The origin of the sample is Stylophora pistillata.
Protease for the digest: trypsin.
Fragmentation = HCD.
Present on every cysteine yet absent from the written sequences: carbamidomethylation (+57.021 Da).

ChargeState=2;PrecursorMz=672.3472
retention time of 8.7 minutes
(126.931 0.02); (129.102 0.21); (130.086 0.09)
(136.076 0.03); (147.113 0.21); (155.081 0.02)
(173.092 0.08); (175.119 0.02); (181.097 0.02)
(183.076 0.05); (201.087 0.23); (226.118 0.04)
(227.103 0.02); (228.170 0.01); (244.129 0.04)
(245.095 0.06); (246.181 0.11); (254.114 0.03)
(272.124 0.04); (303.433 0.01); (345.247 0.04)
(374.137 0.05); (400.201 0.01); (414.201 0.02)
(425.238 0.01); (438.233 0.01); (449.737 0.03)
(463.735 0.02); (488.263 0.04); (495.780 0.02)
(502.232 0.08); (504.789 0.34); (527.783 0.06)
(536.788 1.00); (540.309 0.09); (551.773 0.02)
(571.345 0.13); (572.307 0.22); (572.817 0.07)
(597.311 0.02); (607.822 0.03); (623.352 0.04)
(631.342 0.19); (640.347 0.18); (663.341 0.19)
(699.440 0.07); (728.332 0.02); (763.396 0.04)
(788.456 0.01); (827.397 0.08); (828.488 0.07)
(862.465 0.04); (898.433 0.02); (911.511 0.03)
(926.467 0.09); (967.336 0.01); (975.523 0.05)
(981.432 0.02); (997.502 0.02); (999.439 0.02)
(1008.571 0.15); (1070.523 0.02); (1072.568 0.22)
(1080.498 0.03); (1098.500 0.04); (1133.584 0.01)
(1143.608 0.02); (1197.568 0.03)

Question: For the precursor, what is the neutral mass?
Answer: Neutral mass = 2 × (m/z − 1.00728) = 1342.680 Da.

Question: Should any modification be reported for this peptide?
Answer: Yes. Modification(s): oxidation on M5.

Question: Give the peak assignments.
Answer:
y1 +K 147.113
y2 +V 246.181
y3 +V 345.247
y5 +PE 571.345
y6 +K 699.440
y7 +E 828.488
y8 +M(ox) 975.523
y8++ 488.263
y9 +P 1072.568
y9++ 536.788
y10 +A 1143.608
y10++ 572.307
y11++ +A 607.822
b2 +EA 201.087
b3 +A 272.124
b9 999.439
b11 +VV 1197.568
y1-H2O 129.102
y1-NH3 130.086
y2-H2O 228.170
y9-CH4SO 1008.571
y9-CH4SO++ 504.789
y9-H2O++ 527.783
y10-CH4SO++ 540.309
b2-H2O 183.076
b3-H2O 254.114
b9-H2O 981.432
b10-H2O 1080.498
b11-CH4SO 1133.584
a2 173.092
a3 244.129
precursor-CH4SO++ 640.347
precursor-H2O++ 663.341
internal-PE 227.103
internal-PM(ox) 245.095
internal-PM(ox)E 374.137
internal-PEVV 425.238
internal-PM(ox)EK 502.232
internal-PM(ox)EKPE 728.332

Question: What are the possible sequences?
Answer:
1) EAAPM(ox)EKPEVVK, very strong, 99%